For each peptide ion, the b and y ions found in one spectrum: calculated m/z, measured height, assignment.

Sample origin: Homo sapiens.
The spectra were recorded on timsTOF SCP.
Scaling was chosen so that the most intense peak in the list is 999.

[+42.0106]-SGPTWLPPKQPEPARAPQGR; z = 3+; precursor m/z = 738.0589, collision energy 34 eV
  385.172   999 (b4)
  528.289   219 (y5)
  684.335   556 (b6)
  716.394   392 (y13++)
  764.921   699 (y14++)
  821.463   449 (y15++)
  914.502   423 (y16++)

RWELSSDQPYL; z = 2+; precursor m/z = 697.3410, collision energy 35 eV
  295.165   445 (y2)
  343.188   307 (b2)
  392.218   999 (y3)
  472.230   169 (b3)
  520.277   103 (y4)
  585.314   733 (b4)
  635.304   316 (y5)
  672.346   426 (b5)
  759.378   426 (b6)
  874.405   711 (b7)
  1002.464   849 (b8)
  1262.580   244 (b10)

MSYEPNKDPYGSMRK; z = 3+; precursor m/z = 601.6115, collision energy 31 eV
  419.716   616 (y7++)
  434.254   388 (y3)
  483.205   271 (b8++)
  578.308   331 (y5)
  646.824   999 (y11++)
  711.346   294 (y12++)
  741.371   318 (y6)
  792.877   430 (y13++)
  828.861   243 (b14++)
  836.393   294 (y14++)
  838.424   523 (y7)
  953.451   257 (y8)
  965.403   378 (b8)

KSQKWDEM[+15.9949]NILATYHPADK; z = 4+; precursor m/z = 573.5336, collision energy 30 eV
  344.193   446 (b3)
  430.230   744 (y4)
  451.722   685 (y8++)
  508.264   547 (y9++)
  564.806   510 (y10++)
  567.289   537 (y5)
  582.261   999 (b9++)
  621.828   468 (y11++)
  638.803   526 (b10++)
  658.367   154 (b5)
  730.352   234 (y6)
  831.400   266 (y7)
  902.437   526 (y8)

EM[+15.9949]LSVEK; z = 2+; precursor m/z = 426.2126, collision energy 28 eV
  276.155   560 (y2)
  277.085   636 (b2)
  375.224   999 (y3)
  390.169   825 (b3)
  462.256   620 (y4)
  477.201   166 (b4)
  575.340   522 (y5)
  722.375   772 (y6)

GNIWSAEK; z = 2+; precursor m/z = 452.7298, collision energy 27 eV
  347.193   698 (y3)
  434.225   661 (y4)
  620.304   999 (y5)
  629.304   411 (b6)
  733.388   588 (y6)

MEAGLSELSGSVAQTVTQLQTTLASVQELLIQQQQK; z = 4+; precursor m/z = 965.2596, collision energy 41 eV
  332.127   934 (b3)
  502.233   999 (b5)
  531.289   616 (y4)
  659.347   663 (y5)
  718.308   971 (b7)
  772.431   411 (y6)
  831.392   495 (b8)
  885.515   476 (y7)
  1062.477   794 (b11)

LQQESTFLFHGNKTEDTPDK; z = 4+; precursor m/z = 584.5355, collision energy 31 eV
  242.150   267 (b2)
  262.140   155 (y2)
  359.193   598 (y3)
  403.182   437 (y7++)
  460.240   999 (y4)
  467.230   307 (y8++)
  499.251   222 (b4)
  524.251   337 (y9++)
  552.762   252 (y10++)
  575.267   398 (y5)
  586.283   61 (b5)
  616.309   228 (b10++)
  621.292   625 (y11++)
  687.331   401 (b6)
  694.826   677 (y12++)
  704.310   373 (y6)
  751.368   307 (y13++)
  805.357   285 (y7)
  816.412   234 (b14++)
  824.902   383 (y14++)
  875.426   392 (y15++)
  918.942   289 (y16++)
  983.463   346 (y17++)
  1047.492   158 (y9)
  1104.517   149 (y10)
  1241.576   210 (y11)
  1388.644   246 (y12)

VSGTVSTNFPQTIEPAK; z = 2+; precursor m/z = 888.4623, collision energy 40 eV
  315.203   999 (y3)
  345.177   846 (b4)
  444.245   787 (y4)
  557.329   926 (y5)
  632.325   540 (b7)
  658.377   635 (y6)
  746.368   671 (b8)
  883.488   416 (y8)
  893.436   372 (b9)
  1030.557   262 (y9)
  1144.600   452 (y10)
  1245.647   591 (y11)
  1332.679   241 (y12)
  1461.722   423 (b14)

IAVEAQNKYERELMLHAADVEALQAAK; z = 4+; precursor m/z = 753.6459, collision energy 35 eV
  413.239   869 (b4)
  543.793   973 (y11++)
  601.367   721 (y6)
  612.323   617 (y12++)
  730.409   382 (y7)
  829.478   921 (y8)
  838.427   643 (b14++)
  854.473   78 (b8)
  894.969   999 (b15++)
  1015.542   643 (y10)
  1086.579   573 (y11)
  1223.638   78 (y12)

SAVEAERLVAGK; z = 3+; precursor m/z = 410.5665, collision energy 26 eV
  275.171   419 (y3)
  422.256   382 (y8++)
  478.264   714 (b9++)
  486.777   626 (y9++)
  487.324   272 (y5)
  536.311   999 (y10++)
  542.293   410 (b11++)
  571.830   635 (y11++)
  587.267   309 (b6)
  643.425   276 (y6)
  743.368   253 (b7)
  772.468   46 (y7)
  843.505   212 (y8)
  972.547   718 (y9)